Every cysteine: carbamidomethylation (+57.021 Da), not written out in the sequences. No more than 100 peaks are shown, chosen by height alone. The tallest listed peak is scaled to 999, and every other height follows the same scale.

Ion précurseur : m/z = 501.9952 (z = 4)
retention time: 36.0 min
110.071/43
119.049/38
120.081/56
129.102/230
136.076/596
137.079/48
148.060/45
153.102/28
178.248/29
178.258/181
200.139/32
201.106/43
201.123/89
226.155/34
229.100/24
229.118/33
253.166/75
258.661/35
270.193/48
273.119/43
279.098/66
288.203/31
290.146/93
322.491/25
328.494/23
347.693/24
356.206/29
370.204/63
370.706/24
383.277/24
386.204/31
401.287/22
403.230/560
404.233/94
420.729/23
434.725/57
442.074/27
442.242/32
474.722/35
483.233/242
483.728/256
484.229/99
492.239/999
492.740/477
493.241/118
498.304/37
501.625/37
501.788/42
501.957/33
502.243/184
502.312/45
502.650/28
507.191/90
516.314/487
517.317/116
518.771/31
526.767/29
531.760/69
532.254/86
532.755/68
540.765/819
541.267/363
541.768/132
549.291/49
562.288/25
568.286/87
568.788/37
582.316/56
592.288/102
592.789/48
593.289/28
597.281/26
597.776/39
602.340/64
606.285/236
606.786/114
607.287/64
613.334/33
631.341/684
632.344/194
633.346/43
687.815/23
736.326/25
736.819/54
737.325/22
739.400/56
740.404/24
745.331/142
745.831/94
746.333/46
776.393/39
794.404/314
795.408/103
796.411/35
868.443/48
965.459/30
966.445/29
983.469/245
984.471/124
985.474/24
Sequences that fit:
  QFRVAHEDPMYDIIRD [confident]
Modified residues: none; Share of listed intensity explained: 84%; Cleavages seen: 10 of 15; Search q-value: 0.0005; Protein match: Retinitis pigmentosa 9 protein (RP9, Q8TA86); Location: 132-147; Species: Homo sapiens; Observed mass: 2003.952 Da; Specificity: one end was not made by the enzyme; Residues the ladder does not order: Q1-A5, R15-D16
Assigned peaks: y2 at 290.146 | y3 at 403.230 | y4 at 516.314 | y4++ at 258.661 | y5 at 631.341 | y6 at 794.404 | b5 at 602.340 | b6 at 739.400 | b6++ at 370.204 | b7 at 868.443 | b7++ at 434.725 | b8 at 983.469 | b8++ at 492.239 | b8+++ at 328.494 | b9++ at 540.765 | b10++ at 606.285 | b11++ at 687.815 | b12++ at 745.331 | y2-NH3 at 273.119 | y3-NH3 at 386.204 | y4-H2O at 498.304 | y5-H2O at 613.334 | y6-H2O at 776.393 | b8-H2O at 965.459 | b8-NH3 at 966.445 | b8-H2O++ at 483.233 | b8-NH3++ at 483.728 | b9-H2O++ at 531.760 | b9-NH3++ at 532.254 | b10-H2O++ at 597.281 | b10-NH3++ at 597.776 | b12-H2O++ at 736.326 | b12-NH3++ at 736.819 | int(PM-CO) at 201.106 | int(DI-CO) at 201.123 | int(PM) at 229.100 | int(DI) at 229.118 | int(IR) at 270.193 | int(YD) at 279.098 | int(IIR) at 383.277 | int(DPMY) at 507.191 | immonium H at 110.071 | immonium F at 120.081 | immonium Y at 136.076 | immonium Y 13C at 137.079 | b6++ 13C at 370.706 | y3 13C at 404.233 | b8-NH3++ 13C at 484.229 | b8++ 13C at 492.740 | b8++ 13C2 at 493.241 | y4 13C at 517.317 | b9-NH3++ 13C at 532.755 | b9++ 13C at 541.267 | b9++ 13C2 at 541.768 | b10++ 13C at 606.786 | b10++ 13C2 at 607.287 | y5 13C at 632.344 | y5 13C2 at 633.346 | b12-NH3++ 13C at 737.325 | b6 13C at 740.404 | b12++ 13C at 745.831 | b12++ 13C2 at 746.333 | y6 13C at 795.408 | y6 13C2 at 796.411 | b8 13C at 984.471 | b8 13C2 at 985.474

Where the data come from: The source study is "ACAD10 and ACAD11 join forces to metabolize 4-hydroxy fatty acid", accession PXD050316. The biological source of the sample is Homo sapiens. Sample conditions: material: cell lysate affinity pull-down; extract: anti-HA pull-down. Enzyme: Glu-C. Fragmentation by HCD; spectra measured on Orbitrap Fusion Lumos.